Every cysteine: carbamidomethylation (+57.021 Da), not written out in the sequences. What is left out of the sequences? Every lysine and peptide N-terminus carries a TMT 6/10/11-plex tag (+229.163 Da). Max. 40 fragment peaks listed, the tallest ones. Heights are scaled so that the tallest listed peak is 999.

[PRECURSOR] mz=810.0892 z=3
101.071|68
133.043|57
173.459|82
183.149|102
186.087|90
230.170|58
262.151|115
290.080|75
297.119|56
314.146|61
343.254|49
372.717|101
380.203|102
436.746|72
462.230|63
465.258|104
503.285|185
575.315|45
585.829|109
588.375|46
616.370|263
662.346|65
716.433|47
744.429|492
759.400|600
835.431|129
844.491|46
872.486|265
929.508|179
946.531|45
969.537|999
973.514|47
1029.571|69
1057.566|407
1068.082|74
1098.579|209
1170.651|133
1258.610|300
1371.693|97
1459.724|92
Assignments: 262.151 y2; 462.230 y4; 575.315 y5; 662.346 y6; 759.400 y7; 380.203 y7^2; 436.746 y8^2; 969.537 y9; 1098.579 y10; 1258.610 y11; 1371.693 y12; 343.254 b1; 503.285 b2; 616.370 b3; 744.429 b4; 872.486 b5; 929.508 b6; 1057.566 b7; 1170.651 b8; 1459.724 b10; 588.375 a3; 716.433 a4; 844.491 a5; 1029.571 a7; 186.087 internal QG; 290.080 internal CE; 314.146 internal QQG; 101.071 Imm-Q; 133.043 Imm-C(cam); 230.170 cleaved tag
Proposed peptide: LCLQQGQLCEPLPSLAESR, probability 99%
Mods: only the fixed ones | Cleavages seen: 16 of 18 | Source protein: Nicotinate phosphoribosyltransferase (NAPRT, Q6XQN6) | Organism: Homo sapiens

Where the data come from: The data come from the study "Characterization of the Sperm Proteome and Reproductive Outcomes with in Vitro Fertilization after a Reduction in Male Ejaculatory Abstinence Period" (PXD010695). The sample material stems from Homo sapiens. Sample conditions: material: sperm from semen; clinical group: normal. Peptides were produced with trypsin as the protease. Fragmentation was carried out by HCD, with Orbitrap Fusion as the instrument.